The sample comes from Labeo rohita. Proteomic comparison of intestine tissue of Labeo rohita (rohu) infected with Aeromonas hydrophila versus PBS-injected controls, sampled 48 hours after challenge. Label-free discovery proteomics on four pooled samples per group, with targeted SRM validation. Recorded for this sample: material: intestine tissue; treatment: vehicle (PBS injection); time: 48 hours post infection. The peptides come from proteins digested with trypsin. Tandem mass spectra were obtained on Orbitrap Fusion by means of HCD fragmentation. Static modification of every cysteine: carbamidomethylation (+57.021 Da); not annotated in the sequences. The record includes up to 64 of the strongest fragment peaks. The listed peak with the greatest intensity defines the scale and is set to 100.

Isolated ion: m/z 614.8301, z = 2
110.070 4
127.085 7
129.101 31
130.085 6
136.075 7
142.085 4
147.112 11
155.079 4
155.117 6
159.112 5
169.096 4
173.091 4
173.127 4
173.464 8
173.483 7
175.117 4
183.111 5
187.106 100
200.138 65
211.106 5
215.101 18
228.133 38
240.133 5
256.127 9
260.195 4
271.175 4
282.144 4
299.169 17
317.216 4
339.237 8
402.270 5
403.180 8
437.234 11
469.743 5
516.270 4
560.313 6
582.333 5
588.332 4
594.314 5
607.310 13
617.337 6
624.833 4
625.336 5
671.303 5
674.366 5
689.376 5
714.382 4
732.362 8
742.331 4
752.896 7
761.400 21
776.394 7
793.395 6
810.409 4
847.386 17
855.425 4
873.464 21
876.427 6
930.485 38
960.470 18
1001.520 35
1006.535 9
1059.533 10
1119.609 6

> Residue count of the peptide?
It contains 13 residues.

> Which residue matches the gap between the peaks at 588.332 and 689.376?
The distance between the peaks is 101.044, which fits the residue mass of threonine (T), 101.048.

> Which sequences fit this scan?
- NLAGPSTADAAIK	99%

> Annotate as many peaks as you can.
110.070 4 unknown
127.085 7 unknown
129.101 31 y1-H2O
130.085 6 y1-NH3
136.075 7 unknown
142.085 4 unknown
147.112 11 y1
155.079 4 unknown
155.117 6 unknown
159.112 5 unknown
169.096 4 unknown
173.091 4 unknown
173.127 4 unknown
173.464 8 unknown
173.483 7 unknown
175.117 4 unknown
183.111 5 unknown
187.106 100 unknown
200.138 65 a2
211.106 5 b2-NH3
215.101 18 unknown
228.133 38 b2
240.133 5 unknown
256.127 9 unknown
260.195 4 y2
271.175 4 a3
282.144 4 b3-NH3
299.169 17 b3
317.216 4 unknown
339.237 8 unknown
402.270 5 y4
403.180 8 unknown
437.234 11 y9²⁺
469.743 5 unknown
516.270 4 unknown
560.313 6 unknown
582.333 5 unknown
588.332 4 y6
594.314 5 unknown
607.310 13 unknown
617.337 6 unknown
624.833 4 unknown
625.336 5 unknown
671.303 5 unknown
674.366 5 unknown
689.376 5 y7
714.382 4 unknown
732.362 8 unknown
742.331 4 unknown
752.896 7 unknown
761.400 21 unknown
776.394 7 unknown
793.395 6 unknown
810.409 4 unknown
847.386 17 unknown
855.425 4 unknown
873.464 21 y9
876.427 6 unknown
930.485 38 y10
960.470 18 unknown
1001.520 35 y11
1006.535 9 unknown
1059.533 10 unknown
1119.609 6 unknown

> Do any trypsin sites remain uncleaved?
Missed sites: 0.